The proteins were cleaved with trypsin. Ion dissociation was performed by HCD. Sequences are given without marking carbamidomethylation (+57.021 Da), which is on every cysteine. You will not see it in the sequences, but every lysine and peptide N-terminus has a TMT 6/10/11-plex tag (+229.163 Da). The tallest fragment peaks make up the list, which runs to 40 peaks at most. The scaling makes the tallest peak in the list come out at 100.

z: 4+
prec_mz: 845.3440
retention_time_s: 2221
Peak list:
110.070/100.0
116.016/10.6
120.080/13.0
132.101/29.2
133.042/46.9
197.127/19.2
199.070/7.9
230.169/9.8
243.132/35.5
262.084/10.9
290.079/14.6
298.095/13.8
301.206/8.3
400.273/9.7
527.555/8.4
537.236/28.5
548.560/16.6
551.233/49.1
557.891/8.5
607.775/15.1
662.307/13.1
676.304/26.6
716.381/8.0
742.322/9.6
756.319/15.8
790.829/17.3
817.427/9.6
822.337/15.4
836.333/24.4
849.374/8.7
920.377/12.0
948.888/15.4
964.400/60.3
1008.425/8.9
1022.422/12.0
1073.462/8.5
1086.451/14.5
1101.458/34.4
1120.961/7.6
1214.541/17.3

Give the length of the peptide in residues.
26 residues in total.

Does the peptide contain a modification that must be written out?
No, nothing to report.

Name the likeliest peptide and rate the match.
AVCCEDHIHCCPAGFQCHTETGTCEL
Reliability: near certain
Could also be: none in contention

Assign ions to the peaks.
132.101 is y1; 301.206 is b1; 400.273 is b2; 849.374 is b5; 964.400 is b6; 1101.458 is b7; 551.233 is b7++; 1214.541 is b8; 607.775 is b8++; 676.304 is b9++; 756.319 is b10++; 836.333 is b11++; 557.891 is b11+++; 920.377 is b13++; 948.888 is b14++; 1022.422 is b15++; 1086.451 is b16++; 243.132 is y2-H2O; 1073.462 is a7; 262.084 is internal TC; 290.079 is internal CE; 298.095 is internal HC; 110.070 is imm H; 120.080 is imm F; 133.042 is imm C(cam); 230.169 is cleaved tag

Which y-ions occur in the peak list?
y1.

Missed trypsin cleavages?
None.

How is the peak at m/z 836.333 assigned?
The peak at m/z 836.333 is the ion b11++, which here means the first 11 residues (AVCCEDHIHCC), charge 2+.

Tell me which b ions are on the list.
b1, b2, b5, b6, b7, b8, b9, b10, b11, b13, b14, b15 and b16.